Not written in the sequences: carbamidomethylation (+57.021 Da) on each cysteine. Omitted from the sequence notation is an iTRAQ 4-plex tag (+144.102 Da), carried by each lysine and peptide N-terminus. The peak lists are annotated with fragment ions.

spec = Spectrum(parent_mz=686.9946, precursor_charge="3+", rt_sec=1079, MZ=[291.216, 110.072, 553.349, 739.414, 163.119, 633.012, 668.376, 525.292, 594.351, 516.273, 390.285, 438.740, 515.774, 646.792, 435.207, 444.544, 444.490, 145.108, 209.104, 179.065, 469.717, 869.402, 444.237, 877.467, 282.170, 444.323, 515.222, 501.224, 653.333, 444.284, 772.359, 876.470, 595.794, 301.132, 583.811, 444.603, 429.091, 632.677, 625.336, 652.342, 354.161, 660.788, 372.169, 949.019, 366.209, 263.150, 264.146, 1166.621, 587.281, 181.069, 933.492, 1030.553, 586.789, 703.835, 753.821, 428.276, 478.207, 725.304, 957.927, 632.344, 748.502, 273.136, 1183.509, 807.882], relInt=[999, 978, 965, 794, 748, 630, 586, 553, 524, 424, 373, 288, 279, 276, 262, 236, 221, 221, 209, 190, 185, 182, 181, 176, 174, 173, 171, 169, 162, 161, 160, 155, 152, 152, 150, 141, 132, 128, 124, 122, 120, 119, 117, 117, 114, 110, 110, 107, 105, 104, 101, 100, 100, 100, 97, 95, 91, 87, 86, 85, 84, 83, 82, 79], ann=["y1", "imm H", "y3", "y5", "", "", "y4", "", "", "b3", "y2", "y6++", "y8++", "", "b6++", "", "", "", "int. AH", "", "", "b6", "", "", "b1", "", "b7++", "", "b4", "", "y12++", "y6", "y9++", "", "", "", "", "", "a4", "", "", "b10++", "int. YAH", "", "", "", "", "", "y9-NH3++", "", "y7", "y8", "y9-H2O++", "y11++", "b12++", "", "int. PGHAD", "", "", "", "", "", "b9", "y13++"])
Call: HYAHTDCPGHADYVK (confidence 0.99)
Mods: only the fixed ones
Molecular formula: C85[13C]6H131N25[15N]2O26S
Matched intensity: 56%
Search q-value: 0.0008
Source protein: Elongation factor Tu, mitochondrial (TUFM, P49411)
Measured neutral mass: 2057.962 Da

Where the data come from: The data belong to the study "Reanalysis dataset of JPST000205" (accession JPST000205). Organism of origin: Homo sapiens. Conditions of this sample: strain: HCT116; material: cells; health: colorectal cancer; itraq mix: metastatic clone (116, 117) vs non-metastatic parent clone (114, 115). Cleaved with trypsin. The instrument used was LTQ Orbitrap Velos.